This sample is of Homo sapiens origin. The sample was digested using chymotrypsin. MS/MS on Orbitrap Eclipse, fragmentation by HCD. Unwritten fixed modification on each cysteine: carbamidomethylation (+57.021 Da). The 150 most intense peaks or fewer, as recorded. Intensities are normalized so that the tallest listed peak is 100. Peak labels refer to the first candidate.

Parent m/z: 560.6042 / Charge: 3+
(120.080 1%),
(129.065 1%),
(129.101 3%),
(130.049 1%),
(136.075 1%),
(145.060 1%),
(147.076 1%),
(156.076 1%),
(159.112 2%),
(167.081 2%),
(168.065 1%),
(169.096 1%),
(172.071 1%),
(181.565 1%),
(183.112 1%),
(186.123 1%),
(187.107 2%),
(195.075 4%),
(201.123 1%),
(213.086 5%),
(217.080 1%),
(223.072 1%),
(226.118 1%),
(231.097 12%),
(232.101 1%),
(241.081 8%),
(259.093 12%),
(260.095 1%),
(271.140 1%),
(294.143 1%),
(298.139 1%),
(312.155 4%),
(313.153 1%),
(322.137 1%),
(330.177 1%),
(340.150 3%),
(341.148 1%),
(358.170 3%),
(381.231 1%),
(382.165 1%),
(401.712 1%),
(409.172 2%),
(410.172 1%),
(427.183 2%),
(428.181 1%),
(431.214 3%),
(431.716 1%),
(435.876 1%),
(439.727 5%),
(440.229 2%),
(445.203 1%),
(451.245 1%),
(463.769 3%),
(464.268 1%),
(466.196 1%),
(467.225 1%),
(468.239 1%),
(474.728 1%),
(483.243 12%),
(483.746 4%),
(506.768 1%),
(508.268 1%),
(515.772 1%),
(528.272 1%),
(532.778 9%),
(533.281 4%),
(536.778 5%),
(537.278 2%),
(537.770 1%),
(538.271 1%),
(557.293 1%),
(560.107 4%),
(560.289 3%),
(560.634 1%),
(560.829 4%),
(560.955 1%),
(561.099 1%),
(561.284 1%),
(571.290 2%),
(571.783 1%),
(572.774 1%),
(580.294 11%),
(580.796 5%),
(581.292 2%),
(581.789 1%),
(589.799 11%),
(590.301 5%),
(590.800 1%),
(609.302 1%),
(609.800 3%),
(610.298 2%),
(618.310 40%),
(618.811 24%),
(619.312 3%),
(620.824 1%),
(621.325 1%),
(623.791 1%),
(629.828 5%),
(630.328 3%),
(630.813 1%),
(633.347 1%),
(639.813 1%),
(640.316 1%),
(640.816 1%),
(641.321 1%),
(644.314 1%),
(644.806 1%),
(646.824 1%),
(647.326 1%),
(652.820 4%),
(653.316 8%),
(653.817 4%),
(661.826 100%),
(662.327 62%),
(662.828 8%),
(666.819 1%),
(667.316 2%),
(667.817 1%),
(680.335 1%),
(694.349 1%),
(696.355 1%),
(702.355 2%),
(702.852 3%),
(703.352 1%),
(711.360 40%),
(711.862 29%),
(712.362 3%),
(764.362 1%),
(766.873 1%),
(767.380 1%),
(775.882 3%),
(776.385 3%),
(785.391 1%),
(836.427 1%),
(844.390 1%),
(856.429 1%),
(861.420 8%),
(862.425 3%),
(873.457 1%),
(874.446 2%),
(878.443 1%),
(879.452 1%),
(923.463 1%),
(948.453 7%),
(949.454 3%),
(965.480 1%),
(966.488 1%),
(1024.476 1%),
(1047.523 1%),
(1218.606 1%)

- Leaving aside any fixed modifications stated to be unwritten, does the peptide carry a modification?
  Negative.

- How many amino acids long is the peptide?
  Its length is 15 residues.

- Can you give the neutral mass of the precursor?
  A neutral mass of 1678.791 Da follows from (m/z − 1.00728) × 3.

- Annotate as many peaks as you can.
  467.225 -> y(3), 878.443 -> y(7), 439.727 -> y(7)^2+, 965.480 -> y(8), 483.243 -> y(8)^2+, 532.778 -> y(9)^2+, 589.799 -> y(10)^2+, 618.310 -> y(11)^2+, 661.826 -> y(12)^2+, 711.360 -> y(13)^2+, 775.882 -> y(14)^2+, 259.093 -> b(2), 764.362 -> y(6)-17, 861.420 -> y(7)-17, 431.214 -> y(7)-17^2+, 948.453 -> y(8)-17, 474.728 -> y(8)-17^2+, 1047.523 -> y(9)-17, 609.302 -> y(11)-18^2+, 609.800 -> y(11)-17^2+, 652.820 -> y(12)-18^2+, 653.316 -> y(12)-17^2+, 702.355 -> y(13)-18^2+, 702.852 -> y(13)-17^2+, 766.873 -> y(14)-18^2+, 241.081 -> b(2)-18, 340.150 -> b(3)-18, 427.183 -> b(4)-18, 231.097 -> a(2), 145.060 -> internal SG, 159.112 -> internal VS-28, 169.096 -> internal VS-18, 172.071 -> internal GN, 187.107 -> internal VS, 271.140 -> internal GNV, 358.170 -> internal VSGN, 136.075 -> immonium Y, 232.101 -> a(2) isotope, 260.095 -> b(2) isotope, 431.716 -> y(7)-17^2+ isotope, 440.229 -> y(7)^2+ isotope, 483.746 -> y(8)^2+ isotope, 533.281 -> y(9)^2+ isotope, 590.301 -> y(10)^2+ isotope, 590.800 -> y(10)^2+ 2nd isotope, 610.298 -> y(11)-17^2+ isotope, 618.811 -> y(11)^2+ isotope, 619.312 -> y(11)^2+ 2nd isotope, 653.817 -> y(12)-17^2+ isotope, 662.327 -> y(12)^2+ isotope, 662.828 -> y(12)^2+ 2nd isotope, 703.352 -> y(13)-17^2+ isotope, 711.862 -> y(13)^2+ isotope, 712.362 -> y(13)^2+ 2nd isotope, 776.385 -> y(14)^2+ isotope, 862.425 -> y(7)-17 isotope, 879.452 -> y(7) isotope, 949.454 -> y(8)-17 isotope, 966.488 -> y(8) isotope

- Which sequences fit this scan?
  EEVSGNVSPGTRREY
Est. probability: 99%

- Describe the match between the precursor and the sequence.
  m/z calculated: 560.6043. Resulting error: -0.2 ppm.

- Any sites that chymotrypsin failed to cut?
  It has none.

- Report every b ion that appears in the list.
  b2.